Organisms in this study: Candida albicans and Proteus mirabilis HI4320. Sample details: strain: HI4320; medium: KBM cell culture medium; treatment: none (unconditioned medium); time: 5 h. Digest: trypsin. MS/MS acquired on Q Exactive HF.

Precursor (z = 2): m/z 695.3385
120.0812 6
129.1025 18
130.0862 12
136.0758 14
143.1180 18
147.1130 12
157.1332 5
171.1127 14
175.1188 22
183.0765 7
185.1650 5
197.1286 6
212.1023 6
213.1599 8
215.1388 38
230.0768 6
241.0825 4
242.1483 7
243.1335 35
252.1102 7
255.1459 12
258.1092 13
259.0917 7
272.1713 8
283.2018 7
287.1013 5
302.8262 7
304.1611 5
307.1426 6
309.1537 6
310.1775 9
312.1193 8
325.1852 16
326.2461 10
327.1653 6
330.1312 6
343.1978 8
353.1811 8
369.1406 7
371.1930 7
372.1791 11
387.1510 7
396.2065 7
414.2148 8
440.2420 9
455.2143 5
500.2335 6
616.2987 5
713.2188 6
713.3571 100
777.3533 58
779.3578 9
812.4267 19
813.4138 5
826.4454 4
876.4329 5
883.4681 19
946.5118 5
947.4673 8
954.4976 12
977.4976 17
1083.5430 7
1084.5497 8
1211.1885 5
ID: LEEAGIPTQM(+15.99)ER
Reliability: 99%
Backbone bonds with an ion: 7 of 11 | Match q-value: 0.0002 | Protein: Phosphoribosylaminoimidazole-succinocarboxamide synthase (purC, B4EY76) | Location: 61-72 | Measured neutral mass: 1388.662 Da
Peak annotations:
713.36  y6-CH4SO
777.35  y6
215.14  a2
243.13  b2
175.12  y1
883.47  y8-CH4SO
258.11  internal-EAG
954.50  y9-CH4SO
372.18  b3
947.47  y8
1084.55  y10-CH4SO iso1
312.12  internal-EEA-H2O
371.19  internal-EAGI
1083.54  y10-CH4SO
387.15  internal-EEAG
242.15  internal-AGI
330.13  internal-EEA
327.17  internal-PTQ
500.23  b5
309.15  internal-PTQ-H2O
304.16  y2
826.45  y7-CH4SO